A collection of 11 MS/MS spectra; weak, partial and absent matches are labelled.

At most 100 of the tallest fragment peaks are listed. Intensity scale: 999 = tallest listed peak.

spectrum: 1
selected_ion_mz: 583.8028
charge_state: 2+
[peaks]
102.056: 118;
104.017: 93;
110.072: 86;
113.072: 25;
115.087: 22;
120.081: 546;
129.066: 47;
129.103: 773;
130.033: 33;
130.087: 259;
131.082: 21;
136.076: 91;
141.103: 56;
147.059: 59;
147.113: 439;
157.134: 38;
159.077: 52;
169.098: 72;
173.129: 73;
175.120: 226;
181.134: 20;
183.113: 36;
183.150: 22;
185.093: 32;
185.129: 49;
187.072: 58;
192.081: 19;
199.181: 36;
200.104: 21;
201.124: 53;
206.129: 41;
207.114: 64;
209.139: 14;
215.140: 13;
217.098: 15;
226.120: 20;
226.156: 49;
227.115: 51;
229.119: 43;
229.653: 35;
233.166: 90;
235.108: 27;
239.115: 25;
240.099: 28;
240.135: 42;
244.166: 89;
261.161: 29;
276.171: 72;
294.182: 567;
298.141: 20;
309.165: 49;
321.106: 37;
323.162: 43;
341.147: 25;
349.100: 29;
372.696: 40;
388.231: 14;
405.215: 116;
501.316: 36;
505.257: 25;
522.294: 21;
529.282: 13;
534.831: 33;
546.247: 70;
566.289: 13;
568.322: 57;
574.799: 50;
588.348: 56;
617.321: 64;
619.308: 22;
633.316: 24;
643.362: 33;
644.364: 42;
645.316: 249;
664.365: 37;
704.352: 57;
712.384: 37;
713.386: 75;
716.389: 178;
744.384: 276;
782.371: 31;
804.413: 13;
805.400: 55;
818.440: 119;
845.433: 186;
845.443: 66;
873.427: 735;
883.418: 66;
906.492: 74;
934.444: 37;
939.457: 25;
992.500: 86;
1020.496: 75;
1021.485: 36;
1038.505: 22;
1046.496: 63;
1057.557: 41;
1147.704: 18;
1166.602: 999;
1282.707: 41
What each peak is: 102.056 = immonium E, 120.081 = immonium F, 129.103 = y1-H2O, 130.087 = y1-NH3, 147.113 = y1, 227.115 = b2-NH3, 276.171 = y2-H2O, 294.182 = y2, 323.162 = b6^2+, 372.696 = b7^2+, 405.215 = y3-H2O, 522.294 = y4, 546.247 = b5, 574.799 = prec-H2O^2+, 617.321 = a6, 645.316 = b6, 716.389 = a7, 744.384 = b7, 845.433 = a8, 873.427 = b8, 992.500 = a9, 1020.496 = b9, 1166.602 = prec
Putative IDs:
  SRGC[+71.0371]AVVEFK - moderate

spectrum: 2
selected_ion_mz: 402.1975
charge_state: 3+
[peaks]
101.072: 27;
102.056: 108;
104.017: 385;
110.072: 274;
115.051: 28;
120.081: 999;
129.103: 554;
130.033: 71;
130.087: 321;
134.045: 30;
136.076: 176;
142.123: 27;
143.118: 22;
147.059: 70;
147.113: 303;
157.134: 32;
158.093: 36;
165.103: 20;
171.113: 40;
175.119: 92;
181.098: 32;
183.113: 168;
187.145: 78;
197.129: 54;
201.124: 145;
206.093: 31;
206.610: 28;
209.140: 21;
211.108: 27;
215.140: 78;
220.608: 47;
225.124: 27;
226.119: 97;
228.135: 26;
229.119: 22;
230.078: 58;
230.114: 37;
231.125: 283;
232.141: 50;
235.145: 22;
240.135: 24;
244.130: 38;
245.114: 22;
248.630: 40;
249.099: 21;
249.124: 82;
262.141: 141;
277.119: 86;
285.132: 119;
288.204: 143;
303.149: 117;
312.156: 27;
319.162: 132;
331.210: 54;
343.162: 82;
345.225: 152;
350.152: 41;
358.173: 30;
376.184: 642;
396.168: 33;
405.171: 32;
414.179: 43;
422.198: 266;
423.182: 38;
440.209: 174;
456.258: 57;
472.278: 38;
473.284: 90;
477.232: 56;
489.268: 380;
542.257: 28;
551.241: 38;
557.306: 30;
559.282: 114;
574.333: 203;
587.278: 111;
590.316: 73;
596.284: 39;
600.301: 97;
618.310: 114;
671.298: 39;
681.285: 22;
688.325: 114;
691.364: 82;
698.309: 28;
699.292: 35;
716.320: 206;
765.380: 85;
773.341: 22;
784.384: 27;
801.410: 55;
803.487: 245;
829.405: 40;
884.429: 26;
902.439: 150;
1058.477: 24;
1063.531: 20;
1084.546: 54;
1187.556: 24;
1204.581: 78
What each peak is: 102.056 = immonium E, 110.072 = immonium H, 115.051 = internal GG, 120.081 = immonium F, 129.103 = y1-H2O, 130.087 = y1-NH3, 143.118 = internal LG-CO, 147.113 = y1, 171.113 = internal LG, 220.608 = b3^2+, 228.135 = internal LGG, 230.078 = internal GGD, 244.130 = y2-H2O, 245.114 = y2-NH3, 249.124 = internal FE-CO, 262.141 = y2, 277.119 = internal FE, 303.149 = b2, 319.162 = y3, 343.162 = internal LGGD, 350.152 = b5-NH3^2+, 358.173 = y4-H2O, 376.184 = y4, 396.168 = internal HFE-H2O, 414.179 = internal HFE, 422.198 = b3-H2O, 423.182 = b3-NH3, 440.209 = b3, 489.268 = y5, 559.282 = a4, 587.278 = b4, 600.301 = y6-H2O, 618.310 = y6, 688.325 = a5, 698.309 = b5-H2O, 699.292 = b5-NH3, 716.320 = b5, 765.380 = y7, 801.410 = a6, 829.405 = b6, 884.429 = y8-H2O, 902.439 = y8, 1058.477 = b9, 1204.581 = prec
Putative IDs:
  C[+57.0215]K[+14.0157]HFELGGDK - strong
Formula: C52H81N15O16S | Precursor error: +0.0 ppm | Stretches of unproven order: C1-K2

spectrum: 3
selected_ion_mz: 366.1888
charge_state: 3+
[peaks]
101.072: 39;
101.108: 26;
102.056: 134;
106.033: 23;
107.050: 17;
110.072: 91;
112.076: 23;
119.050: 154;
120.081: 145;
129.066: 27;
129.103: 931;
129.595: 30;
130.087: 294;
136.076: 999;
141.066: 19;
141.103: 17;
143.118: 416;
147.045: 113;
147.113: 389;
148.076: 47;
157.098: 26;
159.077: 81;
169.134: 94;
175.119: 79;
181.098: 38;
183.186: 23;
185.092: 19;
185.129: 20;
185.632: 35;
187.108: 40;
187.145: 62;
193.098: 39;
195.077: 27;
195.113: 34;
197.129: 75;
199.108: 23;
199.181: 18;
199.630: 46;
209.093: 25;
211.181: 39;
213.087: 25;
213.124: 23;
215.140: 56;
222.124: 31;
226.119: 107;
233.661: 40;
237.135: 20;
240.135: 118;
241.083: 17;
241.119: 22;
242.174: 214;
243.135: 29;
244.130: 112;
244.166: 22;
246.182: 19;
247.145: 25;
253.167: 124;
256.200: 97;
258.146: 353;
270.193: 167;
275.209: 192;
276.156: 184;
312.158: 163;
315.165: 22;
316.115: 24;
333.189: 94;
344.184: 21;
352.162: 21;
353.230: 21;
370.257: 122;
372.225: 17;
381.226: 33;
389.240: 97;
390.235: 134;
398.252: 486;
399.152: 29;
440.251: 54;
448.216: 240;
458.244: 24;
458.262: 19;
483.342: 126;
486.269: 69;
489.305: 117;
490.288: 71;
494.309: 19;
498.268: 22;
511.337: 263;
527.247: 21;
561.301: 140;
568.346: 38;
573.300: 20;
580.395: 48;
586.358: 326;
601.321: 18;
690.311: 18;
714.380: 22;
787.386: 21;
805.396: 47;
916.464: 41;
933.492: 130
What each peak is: 101.108 = immonium K, 102.056 = immonium E, 129.103 = y1-H2O, 130.087 = y1-NH3, 136.076 = immonium Y, 147.113 = y1, 237.135 = y4-NH3^2+, 258.146 = y2-H2O, 276.156 = y2, 344.184 = internal ETI, 389.240 = y3, 458.244 = y7-H2O^2+, 490.288 = y4, 601.321 = y5-H2O, 690.311 = b5-H2O, 787.386 = y6-H2O, 805.396 = y6, 916.464 = y7-NH3, 933.492 = y7
Putative IDs:
  YKE[+57.0215]ETIEK - moderate
  YKEE[+57.0215]TIEK - very weak
Same sequence; the site is what is uncertain.

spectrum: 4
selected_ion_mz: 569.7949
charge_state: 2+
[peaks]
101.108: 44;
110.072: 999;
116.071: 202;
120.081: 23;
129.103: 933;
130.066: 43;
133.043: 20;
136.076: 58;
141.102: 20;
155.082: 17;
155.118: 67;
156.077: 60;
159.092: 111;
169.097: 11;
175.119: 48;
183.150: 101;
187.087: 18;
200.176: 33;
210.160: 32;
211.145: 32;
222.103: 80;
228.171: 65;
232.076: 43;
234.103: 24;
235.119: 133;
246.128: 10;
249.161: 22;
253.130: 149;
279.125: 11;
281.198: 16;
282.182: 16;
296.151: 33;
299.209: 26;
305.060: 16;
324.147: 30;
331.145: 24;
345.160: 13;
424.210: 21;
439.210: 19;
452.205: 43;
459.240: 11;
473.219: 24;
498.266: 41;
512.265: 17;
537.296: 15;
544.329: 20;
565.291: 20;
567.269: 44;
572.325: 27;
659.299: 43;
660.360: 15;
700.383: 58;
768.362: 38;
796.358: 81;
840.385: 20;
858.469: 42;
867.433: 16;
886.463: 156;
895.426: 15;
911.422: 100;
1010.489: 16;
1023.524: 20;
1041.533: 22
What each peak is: 101.108 = a1, 110.072 = immonium H, 116.071 = y1, 133.043 = immonium C(cam), 159.092 = immonium W, 200.176 = a2, 210.160 = b2-H2O, 211.145 = b2-NH3, 228.171 = b2, 232.076 = internal AC[+57.0215], 235.119 = y2-H2O, 253.130 = y2, 281.198 = b3-H2O, 282.182 = b3-NH3, 296.151 = internal WH-CO, 299.209 = b3, 324.147 = internal WH, 331.145 = internal VAC[+57.0215], 345.160 = internal AC[+57.0215]I, 439.210 = y3, 452.205 = internal GAWH, 459.240 = b4, 512.265 = b9^2+, 544.329 = a5, 567.269 = y5, 572.325 = b5, 700.383 = b7, 840.385 = y7, 858.469 = a8, 886.463 = b8, 911.422 = y8, 1010.489 = y9, 1023.524 = b9
Putative IDs:
  KVAC[+57.0215]IGAWHP - very strong
Formula: C52H79N15O12S | Precursor error: -0.1 ppm | Stretches of unproven order: G6-A7

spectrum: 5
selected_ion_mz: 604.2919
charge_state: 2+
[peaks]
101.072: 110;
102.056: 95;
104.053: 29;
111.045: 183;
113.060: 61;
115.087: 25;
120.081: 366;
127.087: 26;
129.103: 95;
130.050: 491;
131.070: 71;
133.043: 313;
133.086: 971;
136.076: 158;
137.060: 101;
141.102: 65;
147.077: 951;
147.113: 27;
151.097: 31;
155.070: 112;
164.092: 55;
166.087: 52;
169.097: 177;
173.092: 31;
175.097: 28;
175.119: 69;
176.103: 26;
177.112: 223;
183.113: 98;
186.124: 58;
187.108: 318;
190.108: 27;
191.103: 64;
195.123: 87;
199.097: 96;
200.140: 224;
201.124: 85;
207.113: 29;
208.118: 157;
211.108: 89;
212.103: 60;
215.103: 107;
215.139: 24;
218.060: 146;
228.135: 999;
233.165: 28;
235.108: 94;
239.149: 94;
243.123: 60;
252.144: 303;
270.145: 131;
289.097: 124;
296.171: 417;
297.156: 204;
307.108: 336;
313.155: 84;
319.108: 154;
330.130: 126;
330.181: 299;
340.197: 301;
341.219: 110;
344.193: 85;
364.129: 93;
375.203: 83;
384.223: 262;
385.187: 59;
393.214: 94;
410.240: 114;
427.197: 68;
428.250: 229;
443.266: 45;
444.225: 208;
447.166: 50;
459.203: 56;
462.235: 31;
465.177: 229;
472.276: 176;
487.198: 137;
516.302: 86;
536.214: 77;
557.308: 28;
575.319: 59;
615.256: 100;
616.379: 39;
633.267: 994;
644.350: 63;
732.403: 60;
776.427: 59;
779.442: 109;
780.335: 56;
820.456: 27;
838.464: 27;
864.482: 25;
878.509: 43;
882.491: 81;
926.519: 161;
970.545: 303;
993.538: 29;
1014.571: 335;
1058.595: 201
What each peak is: 101.072 = immonium Q, 120.081 = immonium F, 130.050 = y1-NH3, 133.043 = immonium C(cam), 147.077 = y1, 200.140 = a2, 211.108 = b2-NH3, 228.135 = b2, 270.145 = internal PAT, 289.097 = y2-H2O, 307.108 = y2, 319.108 = internal TGC[+57.0215], 341.219 = b3, 364.129 = y3, 410.240 = b4-H2O, 428.250 = b4, 447.166 = y4-H2O, 462.235 = internal NISF, 465.177 = y4, 487.198 = internal PATGC[+57.0215], 536.214 = y5, 557.308 = b5-H2O, 575.319 = b5, 615.256 = y6-H2O, 633.267 = y6, 780.335 = y7
Putative IDs:
  LNISFPATGC[+57.0215]Q - very strong
Formula: C52H82N14O17S | Precursor error: -0.9 ppm | Stretches of unproven order: L1-N2

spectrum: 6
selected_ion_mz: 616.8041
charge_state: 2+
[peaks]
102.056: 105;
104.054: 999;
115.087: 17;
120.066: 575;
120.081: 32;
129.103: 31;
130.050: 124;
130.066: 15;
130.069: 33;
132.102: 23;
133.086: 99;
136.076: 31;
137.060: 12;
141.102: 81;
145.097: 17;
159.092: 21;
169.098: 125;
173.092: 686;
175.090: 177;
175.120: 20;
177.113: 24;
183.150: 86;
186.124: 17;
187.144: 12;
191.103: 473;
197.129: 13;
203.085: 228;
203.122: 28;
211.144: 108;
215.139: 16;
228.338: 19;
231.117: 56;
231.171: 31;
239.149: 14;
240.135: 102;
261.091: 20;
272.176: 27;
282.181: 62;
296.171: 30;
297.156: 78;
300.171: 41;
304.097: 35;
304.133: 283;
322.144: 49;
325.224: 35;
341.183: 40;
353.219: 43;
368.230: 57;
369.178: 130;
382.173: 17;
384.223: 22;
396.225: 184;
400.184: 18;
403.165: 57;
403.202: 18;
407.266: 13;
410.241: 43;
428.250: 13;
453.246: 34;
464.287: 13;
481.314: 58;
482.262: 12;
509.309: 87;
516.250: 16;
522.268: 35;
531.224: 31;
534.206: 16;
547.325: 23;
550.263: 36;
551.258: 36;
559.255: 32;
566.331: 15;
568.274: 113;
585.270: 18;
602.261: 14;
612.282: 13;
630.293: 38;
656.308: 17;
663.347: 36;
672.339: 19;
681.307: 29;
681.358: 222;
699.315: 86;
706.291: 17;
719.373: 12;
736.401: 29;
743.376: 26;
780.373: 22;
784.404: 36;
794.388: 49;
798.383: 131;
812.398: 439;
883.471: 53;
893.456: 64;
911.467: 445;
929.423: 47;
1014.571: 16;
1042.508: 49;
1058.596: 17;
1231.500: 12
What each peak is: 102.056 = y1-H2O, 104.054 = immonium M, 120.066 = y1, 141.102 = internal PA-CO, 169.098 = internal PA, 173.092 = y2-H2O, 175.090 = internal MA-CO, 183.150 = a2, 191.103 = y2, 203.085 = internal MA, 203.122 = internal MV-CO, 211.144 = b2, 231.117 = internal MV, 240.135 = internal PAA, 282.181 = b3, 297.156 = internal PAAG, 304.097 = internal GDM, 304.133 = y3-H2O, 322.144 = y3, 325.224 = a4, 353.219 = b4, 396.225 = internal PAAGV, 403.165 = internal VGDM, 403.202 = y4-H2O, 410.241 = b5, 453.246 = internal PAAGVG, 481.314 = a6, 509.309 = b6, 566.331 = b7, 663.347 = b8-H2O, 681.358 = b8, 706.291 = y7-H2O, 784.404 = a9, 794.388 = b9-H2O, 812.398 = b9, 883.471 = a10, 893.456 = b10-H2O, 911.467 = b10, 1042.508 = b11
Putative IDs:
  LPAAGVGDMVMAT - very strong
Formula: C52H89N13O17S2 | Precursor error: -0.4 ppm | Stretches of unproven order: L1-P2

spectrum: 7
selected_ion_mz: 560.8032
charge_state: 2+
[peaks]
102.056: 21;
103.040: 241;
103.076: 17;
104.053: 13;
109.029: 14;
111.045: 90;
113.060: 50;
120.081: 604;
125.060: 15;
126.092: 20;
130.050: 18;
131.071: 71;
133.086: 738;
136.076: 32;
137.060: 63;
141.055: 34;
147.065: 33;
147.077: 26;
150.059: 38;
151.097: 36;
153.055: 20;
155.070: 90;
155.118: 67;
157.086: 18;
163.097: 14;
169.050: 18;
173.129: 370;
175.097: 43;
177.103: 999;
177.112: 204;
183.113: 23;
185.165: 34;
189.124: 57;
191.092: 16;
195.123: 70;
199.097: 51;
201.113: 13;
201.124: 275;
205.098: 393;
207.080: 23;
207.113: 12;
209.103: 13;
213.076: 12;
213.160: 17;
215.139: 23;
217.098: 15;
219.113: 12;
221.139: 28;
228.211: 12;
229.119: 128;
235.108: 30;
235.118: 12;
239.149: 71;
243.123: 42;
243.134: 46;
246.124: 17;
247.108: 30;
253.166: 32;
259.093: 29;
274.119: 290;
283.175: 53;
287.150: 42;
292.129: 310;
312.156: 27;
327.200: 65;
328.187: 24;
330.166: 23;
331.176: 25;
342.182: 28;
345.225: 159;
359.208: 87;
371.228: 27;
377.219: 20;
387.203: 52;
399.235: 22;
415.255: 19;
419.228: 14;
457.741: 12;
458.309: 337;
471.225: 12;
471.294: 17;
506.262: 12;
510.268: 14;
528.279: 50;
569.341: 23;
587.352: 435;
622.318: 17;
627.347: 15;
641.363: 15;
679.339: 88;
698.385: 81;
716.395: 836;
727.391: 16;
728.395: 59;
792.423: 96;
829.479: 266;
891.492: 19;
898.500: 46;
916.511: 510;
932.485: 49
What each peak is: 102.056 = immonium E, 120.081 = immonium F, 173.129 = internal SL-CO, 177.103 = a2, 183.113 = internal SL-H2O, 189.124 = y2, 201.124 = internal SL, 205.098 = b2, 207.113 = internal FS-CO, 215.139 = internal LE-CO, 217.098 = internal FS-H2O, 235.108 = internal FS, 243.134 = internal LE, 259.093 = internal EE, 274.119 = b3-H2O, 292.129 = b3, 312.156 = internal SLE-H2O, 330.166 = internal SLE, 345.225 = y3, 387.203 = b4-H2O, 399.235 = internal ELR, 457.741 = b8-H2O^2+, 458.309 = y4, 528.279 = internal EELR, 569.341 = y5-H2O, 587.352 = y5, 698.385 = y6-H2O, 716.395 = y6, 829.479 = y7, 898.500 = y8-H2O, 916.511 = y8, 932.485 = b8
Putative IDs:
  GFSLEELRVA - very strong
Formula: C50H81N13O16 | Precursor error: -0.5 ppm | Stretches of unproven order: G1-F2, V9-A10

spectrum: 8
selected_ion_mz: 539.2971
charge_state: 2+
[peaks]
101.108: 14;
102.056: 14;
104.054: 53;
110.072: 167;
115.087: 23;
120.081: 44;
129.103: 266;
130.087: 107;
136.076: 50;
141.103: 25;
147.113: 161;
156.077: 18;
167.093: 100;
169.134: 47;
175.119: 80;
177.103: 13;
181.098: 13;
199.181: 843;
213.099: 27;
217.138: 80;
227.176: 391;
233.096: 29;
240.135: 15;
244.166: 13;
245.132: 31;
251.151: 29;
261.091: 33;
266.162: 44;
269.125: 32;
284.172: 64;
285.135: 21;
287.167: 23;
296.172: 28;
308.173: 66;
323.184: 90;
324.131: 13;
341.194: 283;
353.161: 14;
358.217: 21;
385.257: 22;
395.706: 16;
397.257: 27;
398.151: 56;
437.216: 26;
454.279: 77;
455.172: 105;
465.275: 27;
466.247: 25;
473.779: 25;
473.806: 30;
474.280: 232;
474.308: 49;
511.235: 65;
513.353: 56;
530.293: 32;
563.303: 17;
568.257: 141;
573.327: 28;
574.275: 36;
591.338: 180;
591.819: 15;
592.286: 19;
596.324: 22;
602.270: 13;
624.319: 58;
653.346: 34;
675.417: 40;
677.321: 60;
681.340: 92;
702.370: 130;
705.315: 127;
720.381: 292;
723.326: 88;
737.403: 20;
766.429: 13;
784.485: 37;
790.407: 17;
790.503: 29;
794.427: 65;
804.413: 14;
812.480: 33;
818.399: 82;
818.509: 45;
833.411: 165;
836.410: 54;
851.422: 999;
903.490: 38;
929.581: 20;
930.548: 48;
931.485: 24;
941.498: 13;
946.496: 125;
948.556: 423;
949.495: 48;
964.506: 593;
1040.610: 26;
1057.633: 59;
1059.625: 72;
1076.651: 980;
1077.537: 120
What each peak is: 101.108 = immonium K, 102.056 = immonium E, 104.054 = immonium M, 110.072 = immonium H, 129.103 = y1-H2O, 130.087 = y1-NH3, 147.113 = y1, 199.181 = a2, 217.138 = internal LM-CO, 227.176 = b2, 233.096 = internal ME-CO, 245.132 = internal LM, 251.151 = internal HI, 261.091 = internal ME, 296.172 = y4^2+, 308.173 = internal IH[+57.0215], 323.184 = y2-H2O, 341.194 = y2, 358.217 = b3, 398.151 = internal MEH, 454.279 = y3, 466.247 = b7^2+, 511.235 = internal LMEH, 530.293 = prec-H2O^2+, 573.327 = y4-H2O, 574.275 = internal EHIH[+57.0215], 591.338 = y4, 596.324 = a5, 624.319 = b5, 702.370 = y5-H2O, 720.381 = y5, 737.403 = b6, 833.411 = y6-H2O, 851.422 = y6, 903.490 = a7, 931.485 = b7, 946.496 = y7-H2O, 964.506 = y7
Putative IDs:
  ILMEHIH[+57.0215]K - moderate
  ILMEH[+57.0215]IHK - very weak
Same sequence; the site is what is uncertain.

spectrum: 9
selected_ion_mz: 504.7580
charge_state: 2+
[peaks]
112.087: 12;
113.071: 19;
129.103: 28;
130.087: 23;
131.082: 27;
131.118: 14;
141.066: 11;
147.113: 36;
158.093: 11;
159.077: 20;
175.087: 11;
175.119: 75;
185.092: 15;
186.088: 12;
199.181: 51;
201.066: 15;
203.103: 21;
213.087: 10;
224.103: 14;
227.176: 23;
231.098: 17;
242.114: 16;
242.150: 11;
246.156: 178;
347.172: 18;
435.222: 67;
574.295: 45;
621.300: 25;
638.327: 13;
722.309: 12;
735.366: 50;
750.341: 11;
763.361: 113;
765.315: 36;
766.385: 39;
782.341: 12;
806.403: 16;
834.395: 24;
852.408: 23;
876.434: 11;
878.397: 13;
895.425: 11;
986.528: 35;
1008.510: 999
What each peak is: 112.087 = immonium R-NH3, 158.093 = y1-NH3, 175.119 = y1, 199.181 = a2, 227.176 = b2, 246.156 = y2, 435.222 = b4, 574.295 = y5, 735.366 = a7, 763.361 = b7, 765.315 = y7-NH3, 782.341 = y7, 806.403 = a8, 834.395 = b8, 878.397 = y8-NH3, 895.425 = y8, 1008.510 = prec
Putative IDs:
  LLADQAEAR, carrying a sodium ion in place of a proton (+21.982 Da) at an undetermined site - strong

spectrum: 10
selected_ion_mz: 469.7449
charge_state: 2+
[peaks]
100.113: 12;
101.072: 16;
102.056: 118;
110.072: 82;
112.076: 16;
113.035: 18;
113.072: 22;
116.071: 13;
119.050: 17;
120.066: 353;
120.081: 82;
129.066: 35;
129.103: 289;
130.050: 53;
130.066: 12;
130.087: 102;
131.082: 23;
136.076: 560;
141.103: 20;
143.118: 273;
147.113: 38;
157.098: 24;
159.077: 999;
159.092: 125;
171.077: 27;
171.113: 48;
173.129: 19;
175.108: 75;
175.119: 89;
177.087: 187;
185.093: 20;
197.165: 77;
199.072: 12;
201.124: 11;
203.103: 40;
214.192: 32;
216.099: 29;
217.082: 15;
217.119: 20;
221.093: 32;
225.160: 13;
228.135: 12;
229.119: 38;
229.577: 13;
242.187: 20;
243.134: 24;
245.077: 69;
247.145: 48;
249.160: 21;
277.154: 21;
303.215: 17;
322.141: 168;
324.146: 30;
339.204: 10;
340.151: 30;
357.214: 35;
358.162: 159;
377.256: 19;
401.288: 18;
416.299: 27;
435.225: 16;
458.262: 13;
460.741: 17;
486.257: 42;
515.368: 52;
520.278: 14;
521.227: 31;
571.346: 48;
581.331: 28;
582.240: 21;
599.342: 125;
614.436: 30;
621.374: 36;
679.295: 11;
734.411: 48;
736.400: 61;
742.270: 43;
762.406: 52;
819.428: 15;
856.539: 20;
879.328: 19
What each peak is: 102.056 = y1-H2O, 120.066 = y1, 136.076 = immonium Y, 159.077 = y2-H2O, 177.087 = y2, 201.124 = internal LD-CO, 214.192 = a2, 217.082 = internal DE-CO, 221.093 = internal YG, 225.160 = b2-NH3, 229.119 = internal LD, 242.187 = b2, 243.134 = internal EL, 245.077 = internal DE, 249.160 = internal LY-CO, 277.154 = internal LY, 322.141 = y3-H2O, 339.204 = b3-H2O, 340.151 = y3, 357.214 = b3, 358.162 = internal LDE, 435.225 = y4-H2O, 458.262 = a4, 460.741 = prec-H2O^2+, 486.257 = b4, 521.227 = internal DELY, 571.346 = a5, 581.331 = b5-H2O, 599.342 = b5, 679.295 = y6-H2O, 734.411 = a6, 762.406 = b6, 819.428 = b7
Putative IDs:
  KLDELYGT - very strong
Formula: C42H67N9O15 | Precursor error: -0.4 ppm | Stretches of unproven order: K1-L2

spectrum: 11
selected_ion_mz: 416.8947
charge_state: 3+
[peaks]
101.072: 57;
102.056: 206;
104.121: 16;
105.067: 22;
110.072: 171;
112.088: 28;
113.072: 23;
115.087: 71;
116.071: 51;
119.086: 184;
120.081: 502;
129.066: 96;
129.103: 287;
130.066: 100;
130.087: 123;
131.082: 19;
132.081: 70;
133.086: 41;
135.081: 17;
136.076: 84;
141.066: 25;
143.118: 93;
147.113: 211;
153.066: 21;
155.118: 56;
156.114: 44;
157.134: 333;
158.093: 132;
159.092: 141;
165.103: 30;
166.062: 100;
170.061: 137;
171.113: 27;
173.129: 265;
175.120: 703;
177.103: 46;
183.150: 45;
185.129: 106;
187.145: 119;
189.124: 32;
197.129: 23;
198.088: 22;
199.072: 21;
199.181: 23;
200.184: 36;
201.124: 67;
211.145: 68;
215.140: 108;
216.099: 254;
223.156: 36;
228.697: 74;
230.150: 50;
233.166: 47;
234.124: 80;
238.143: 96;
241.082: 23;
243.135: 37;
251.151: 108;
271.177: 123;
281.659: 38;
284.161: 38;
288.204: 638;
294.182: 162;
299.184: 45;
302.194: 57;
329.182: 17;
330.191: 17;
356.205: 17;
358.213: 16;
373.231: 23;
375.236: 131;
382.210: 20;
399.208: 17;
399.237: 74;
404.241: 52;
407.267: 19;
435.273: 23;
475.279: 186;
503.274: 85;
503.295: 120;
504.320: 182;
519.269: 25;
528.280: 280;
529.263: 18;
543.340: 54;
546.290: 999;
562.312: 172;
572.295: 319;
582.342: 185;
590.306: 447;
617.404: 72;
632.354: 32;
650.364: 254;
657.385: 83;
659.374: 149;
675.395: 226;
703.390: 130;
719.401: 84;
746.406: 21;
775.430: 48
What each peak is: 101.072 = a2, 102.056 = immonium E, 112.088 = immonium R-NH3, 120.081 = immonium F, 129.066 = b2, 158.093 = y1-NH3, 173.129 = internal SL-CO, 175.120 = y1, 201.124 = internal SL, 243.135 = b5-H2O^2+, 271.177 = y2-NH3, 288.204 = y2, 299.184 = b3, 330.191 = y5^2+, 356.205 = b4, 399.237 = y3-H2O, 475.279 = a5, 503.274 = b5, 528.280 = y4-H2O, 529.263 = y4-NH3, 546.290 = y4, 562.312 = a6, 572.295 = b6-H2O, 590.306 = b6, 659.374 = y5, 675.395 = a7, 703.390 = b7, 746.406 = y6
Putative IDs:
  AGR[+14.0157]GFSLEELR - strong
Formula: C54H89N17O17 | Precursor error: +0.0 ppm | Stretches of unproven order: A1-G2

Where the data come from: The sample was sourced from Mus musculus. Digest: trypsin. Instrument: Q Exactive HF. Note that fragments of known charge are reported as if singly charged.